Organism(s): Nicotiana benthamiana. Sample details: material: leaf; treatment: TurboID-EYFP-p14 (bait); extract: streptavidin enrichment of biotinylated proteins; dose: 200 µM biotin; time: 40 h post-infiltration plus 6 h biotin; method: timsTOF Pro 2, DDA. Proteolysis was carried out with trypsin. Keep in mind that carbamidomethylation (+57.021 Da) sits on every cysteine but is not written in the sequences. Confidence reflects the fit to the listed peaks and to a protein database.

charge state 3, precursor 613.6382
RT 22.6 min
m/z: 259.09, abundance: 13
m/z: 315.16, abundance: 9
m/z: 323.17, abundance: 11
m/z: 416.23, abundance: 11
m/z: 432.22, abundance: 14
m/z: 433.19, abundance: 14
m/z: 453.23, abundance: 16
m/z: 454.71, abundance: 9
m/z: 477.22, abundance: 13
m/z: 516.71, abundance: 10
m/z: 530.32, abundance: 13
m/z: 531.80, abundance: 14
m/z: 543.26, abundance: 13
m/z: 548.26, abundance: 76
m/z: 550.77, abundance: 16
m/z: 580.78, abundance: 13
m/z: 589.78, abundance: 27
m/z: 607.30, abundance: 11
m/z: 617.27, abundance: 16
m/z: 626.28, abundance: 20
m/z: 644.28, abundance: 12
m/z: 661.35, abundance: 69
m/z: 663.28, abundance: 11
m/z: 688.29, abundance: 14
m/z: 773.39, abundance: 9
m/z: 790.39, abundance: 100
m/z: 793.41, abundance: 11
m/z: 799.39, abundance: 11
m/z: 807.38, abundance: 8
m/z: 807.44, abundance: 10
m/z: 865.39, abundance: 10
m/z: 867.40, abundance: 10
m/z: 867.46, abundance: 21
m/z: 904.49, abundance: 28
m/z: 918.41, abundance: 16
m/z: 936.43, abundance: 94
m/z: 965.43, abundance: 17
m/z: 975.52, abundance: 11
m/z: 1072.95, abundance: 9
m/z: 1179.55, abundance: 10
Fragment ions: 477.22 is y4, 548.26 is y5, 661.35 is y6, 790.39 is y7, 607.30 is b5, 865.39 is b7, 433.19 is b7++, 936.43 is b8, 589.78 is b10++, 918.41 is b8-H2O, 580.78 is b10-H2O++
Match: TFKTEEEAIELANDTK
Certainty: 0.90
Modifications: none
Elemental formula: C79H127N19O31
Theoretical neutral mass: 1837.8945 Da
Precursor mass error: -1.0 ppm
Matched intensity: 54%
Bond coverage: 7 of 15
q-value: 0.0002
Precursor neutral mass: 1837.893 Da
Residues whose order the peaks leave open: T1-E5, N13-K16